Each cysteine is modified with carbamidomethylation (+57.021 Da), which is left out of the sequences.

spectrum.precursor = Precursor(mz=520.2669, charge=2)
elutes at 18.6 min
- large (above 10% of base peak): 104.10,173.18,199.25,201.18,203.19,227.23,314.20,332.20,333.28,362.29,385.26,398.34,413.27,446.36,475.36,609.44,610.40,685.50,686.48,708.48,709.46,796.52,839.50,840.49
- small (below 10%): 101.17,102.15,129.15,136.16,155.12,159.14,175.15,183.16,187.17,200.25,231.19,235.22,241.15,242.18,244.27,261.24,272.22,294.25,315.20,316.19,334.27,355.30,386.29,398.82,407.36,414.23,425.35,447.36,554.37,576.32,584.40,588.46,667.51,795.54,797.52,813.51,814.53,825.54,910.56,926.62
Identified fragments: 104.10: imm M | 136.16: imm Y | 173.18: a(2) | 175.15: y(1) | 183.16: b(2)-H2O | 201.18: b(2) | 314.20: b(3)-H2O | 316.19: y(3)-NH3 | 332.20: b(3) | 333.28: y(3) | 413.27: b(4)-H2O | 414.23: b(4)-H2O isotope | 446.36: y(4) | 447.36: y(4) isotope | 576.32: b(5)-H2O | 609.44: y(5) | 610.40: y(5) isotope | 708.48: y(6) | 709.46: y(6) isotope | 839.50: y(7) | 840.49: y(7) isotope | 910.56: y(8)
Peptide matches:
* EAMVYLGTR [99%]
Chemical formula: C45H74N12O14S; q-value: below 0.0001; Taxon: Nitrosopumilus maritimus; Residues whose order the peaks leave open: G7-T8

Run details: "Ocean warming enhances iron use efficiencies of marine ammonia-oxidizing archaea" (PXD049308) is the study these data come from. Origin (species): Nitrosopumilus maritimus SCM1. The sample: strain: SCM1; material: whole cells; medium: trace metal clean medium with 1 mM ammonia. The proteins underwent trypsin digestion. Instrument for these spectra: Orbitrap Fusion. Fragment m/z values are accurate only to about 0.5.